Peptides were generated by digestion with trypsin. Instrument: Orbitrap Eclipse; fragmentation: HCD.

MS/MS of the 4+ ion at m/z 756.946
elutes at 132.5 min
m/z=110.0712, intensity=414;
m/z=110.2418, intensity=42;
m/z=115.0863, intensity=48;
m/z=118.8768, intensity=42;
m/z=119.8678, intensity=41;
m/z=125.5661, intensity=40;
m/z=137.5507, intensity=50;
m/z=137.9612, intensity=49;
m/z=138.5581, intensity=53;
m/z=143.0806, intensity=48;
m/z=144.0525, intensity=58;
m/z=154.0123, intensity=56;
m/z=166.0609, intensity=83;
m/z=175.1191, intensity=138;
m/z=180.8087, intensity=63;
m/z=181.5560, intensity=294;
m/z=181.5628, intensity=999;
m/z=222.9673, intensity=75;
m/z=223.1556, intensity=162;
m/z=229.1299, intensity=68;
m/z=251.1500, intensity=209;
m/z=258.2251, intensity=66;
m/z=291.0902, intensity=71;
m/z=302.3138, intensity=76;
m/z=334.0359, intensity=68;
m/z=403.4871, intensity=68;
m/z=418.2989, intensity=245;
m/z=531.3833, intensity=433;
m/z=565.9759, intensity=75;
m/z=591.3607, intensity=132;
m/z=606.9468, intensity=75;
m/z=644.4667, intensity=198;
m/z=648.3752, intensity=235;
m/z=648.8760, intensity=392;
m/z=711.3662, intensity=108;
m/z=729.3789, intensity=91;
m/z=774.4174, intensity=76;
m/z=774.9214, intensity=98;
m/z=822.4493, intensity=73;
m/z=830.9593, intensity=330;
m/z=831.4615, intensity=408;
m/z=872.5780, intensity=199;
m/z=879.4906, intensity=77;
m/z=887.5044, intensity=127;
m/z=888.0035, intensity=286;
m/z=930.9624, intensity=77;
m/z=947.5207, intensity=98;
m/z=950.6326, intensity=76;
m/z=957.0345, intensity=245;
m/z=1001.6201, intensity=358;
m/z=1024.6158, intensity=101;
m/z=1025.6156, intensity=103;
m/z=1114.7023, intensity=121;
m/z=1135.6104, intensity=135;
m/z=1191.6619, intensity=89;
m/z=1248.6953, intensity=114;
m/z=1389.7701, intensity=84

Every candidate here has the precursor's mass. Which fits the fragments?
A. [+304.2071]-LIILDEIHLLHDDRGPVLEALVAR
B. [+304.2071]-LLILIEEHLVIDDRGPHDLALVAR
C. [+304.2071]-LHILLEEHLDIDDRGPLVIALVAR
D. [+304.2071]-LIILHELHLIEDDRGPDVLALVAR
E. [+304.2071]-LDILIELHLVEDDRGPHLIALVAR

A
Match counts for b and y ions: 12 for A, 6 for B, 3 for C, 5 for D and 9 for E.

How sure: 99%
Ion assignments: {"175.1191": "y(1)", "1024.6158": "y(10)", "648.3752": "y(12)^2", "774.4174": "y(14)^2", "830.9593": "y(15)^2", "887.5044": "y(16)^2", "418.2989": "b(1)", "531.3833": "b(2)", "644.4667": "b(3)", "872.5780": "b(5)", "1001.6201": "b(6)", "1114.7023": "b(7)", "229.1299": "y(2)-17", "822.4493": "y(15)-17^2", "947.5207": "y(17)-17^2", "110.0712": "H immonium", "774.9214": "y(14)^2 M+1", "831.4615": "y(15)^2 M+1", "1025.6156": "y(10) M+1"}